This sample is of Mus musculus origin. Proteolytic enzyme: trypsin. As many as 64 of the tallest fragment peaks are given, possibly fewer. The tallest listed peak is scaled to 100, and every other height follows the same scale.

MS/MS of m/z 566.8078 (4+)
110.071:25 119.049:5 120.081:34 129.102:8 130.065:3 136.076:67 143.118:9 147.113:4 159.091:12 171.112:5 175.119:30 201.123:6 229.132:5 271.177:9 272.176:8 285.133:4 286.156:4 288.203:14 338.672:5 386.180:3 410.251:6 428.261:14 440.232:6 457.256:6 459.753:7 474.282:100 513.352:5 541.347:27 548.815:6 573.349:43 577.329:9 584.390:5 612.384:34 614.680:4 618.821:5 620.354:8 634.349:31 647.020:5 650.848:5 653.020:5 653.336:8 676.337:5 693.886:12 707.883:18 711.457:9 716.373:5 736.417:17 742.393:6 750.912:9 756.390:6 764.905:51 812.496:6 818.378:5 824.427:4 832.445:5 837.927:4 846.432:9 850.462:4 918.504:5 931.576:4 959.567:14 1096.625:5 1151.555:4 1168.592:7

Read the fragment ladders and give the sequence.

Precursor m/z 566.8078, charge 4+, neutral mass 2263.202 Da.

y ions read from the C-terminal end; the starting point is water plus a proton (19.018):
y1 175.119: +156.101 = R
y2 288.203: +113.084 = L/I
y3 474.282: +186.079 = W
y4 573.349: +99.067 = V
y5 736.417: +163.068 = Y
y6 850.462: +114.045 = N
y(n) 1168.592: +318.130 = a stretch that the mass alone does not identify
The whole peptide (MH+) lies 1095.62 above the last y ion, matching a stretch that the mass alone does not identify

b series, read from the N-terminus, beginning at a proton (1.007):
b(n) 428.261: +427.254 = a stretch that the mass alone does not identify
b(n) 541.347: +113.086 = L/I
b(n) 612.384: +71.037 = A
b(n) 711.457: +99.073 = V
b(n) 812.496: +101.039 = T
b(n) 959.567: +147.071 = F
b(n) 1096.625: +137.058 = H

From these steps alone: (427.254 Da)LAVTFH(318.130 Da)NYVWLR. Any L could be I.

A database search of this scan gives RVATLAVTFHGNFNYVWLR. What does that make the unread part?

- RVAT: calculated 427.254, observed 427.254
- GNF: calculated 318.133, observed 318.130
Calculated mass 2263.201 Da; observed 2263.202 Da.

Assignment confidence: confident, 99%
Interpreted peaks: {"474.282": "y3+", "136.076": "Imm-Y", "764.905": "b14++", "573.349": "y4+", "612.384": "b6+", "120.081": "b2-NH3++", "634.349": "b12++", "175.119": "y1+", "541.347": "b5+", "110.071": "Imm-H", "707.883": "b13++", "736.417": "y5+", "959.567": "b9+", "428.261": "b4+", "288.203": "y2+", "159.091": "Imm-W", "577.329": "b11++", "143.118": "int. VA-CO", "846.432": "b15++", "711.457": "b7+", "271.177": "b5++", "653.336": "y10++", "1168.592": "y9+", "548.815": "b10++", "812.496": "b8+", "756.390": "b14-NH3++", "410.251": "b4-H2O+", "201.123": "int. VT", "457.256": "y3-NH3+", "513.352": "a5+", "584.390": "a6+", "171.112": "int. VA", "1096.625": "b10+", "229.132": "y3-NH3++", "1151.555": "y9-NH3+", "285.133": "int. FH", "931.576": "a9+", "837.927": "b15-NH3++", "850.462": "y6+", "286.156": "int. VW", "386.180": "int. TFH"}